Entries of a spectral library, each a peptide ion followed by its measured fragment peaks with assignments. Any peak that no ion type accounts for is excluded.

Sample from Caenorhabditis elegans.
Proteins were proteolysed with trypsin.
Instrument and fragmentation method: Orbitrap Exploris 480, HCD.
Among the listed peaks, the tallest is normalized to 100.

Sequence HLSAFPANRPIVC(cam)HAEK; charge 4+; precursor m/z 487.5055
120.08 100 Imm-F
129.10 22 y1-H2O
130.08 14 y1-NH3
133.04 4 Imm-C(cam)
147.11 18 y1
223.15 16 a2
251.15 28 b2
258.14 5 y2-H2O
276.16 4 y2
330.17 4 y3-NH3
338.18 6 b3
347.19 9 y3
391.21 15 b4-H2O
409.22 36 b4
464.57 27 y12^3
470.24 25 int PIVC(cam)
528.29 7 a5
556.29 18 b5
612.32 10 y10^2
644.28 7 y5
647.83 21 y11^2
687.86 7 y12-NH3^2
696.36 60 y12^2
805.40 4 y14^2
848.91 3 y15^2
ID confidence: firm